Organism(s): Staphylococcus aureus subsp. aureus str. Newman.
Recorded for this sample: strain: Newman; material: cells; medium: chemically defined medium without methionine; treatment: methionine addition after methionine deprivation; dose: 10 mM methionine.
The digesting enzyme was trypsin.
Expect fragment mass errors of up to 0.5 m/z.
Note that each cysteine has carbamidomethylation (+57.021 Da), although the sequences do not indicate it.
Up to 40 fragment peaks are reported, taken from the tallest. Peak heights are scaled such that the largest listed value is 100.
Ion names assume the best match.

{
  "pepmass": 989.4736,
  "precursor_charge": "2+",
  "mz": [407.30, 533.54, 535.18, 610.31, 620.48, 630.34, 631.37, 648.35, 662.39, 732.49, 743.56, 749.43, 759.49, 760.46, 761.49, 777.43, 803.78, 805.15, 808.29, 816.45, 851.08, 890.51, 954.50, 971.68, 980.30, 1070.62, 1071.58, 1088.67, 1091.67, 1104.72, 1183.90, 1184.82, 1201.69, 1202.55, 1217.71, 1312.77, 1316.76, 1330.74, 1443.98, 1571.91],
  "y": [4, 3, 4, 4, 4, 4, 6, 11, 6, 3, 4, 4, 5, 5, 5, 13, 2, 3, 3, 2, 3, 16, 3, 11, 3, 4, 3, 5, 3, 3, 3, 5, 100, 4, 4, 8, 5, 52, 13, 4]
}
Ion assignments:
- 533.54: y5
- 662.39: y6
- 761.49: y7
- 890.51: y8
- 1104.72: y10
- 1201.69: y11
- 1330.74: y12
- 1443.98: y13
- 1571.91: y14
- 851.08: y15^2+
- 407.30: b3
- 535.18: b4
- 648.35: b5
- 777.43: b6
- 1088.67: b9
- 1217.71: b10
- 1316.76: b11
- 743.56: y7-H2O
- 1312.77: y12-H2O
- 630.34: b5-H2O
- 631.37: b5-NH3
- 759.49: b6-H2O
- 1070.62: b9-H2O
- 620.48: a5
- 749.43: a6
- 1202.55: y11 13C
Ranking:
* NYEQIEPTIEVENGNTK (confident, 99%)
Chemical formula: C84H132N22O33; Theoretical neutral mass: 1976.9327 Da; Error: -0.0 ppm; Intensity explained: 85%; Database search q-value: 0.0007; Protein match: Uncharacterized protein (NWMN_0905, A0A0H3KC02); Residues: 34-50; Neutral mass: 1976.933 Da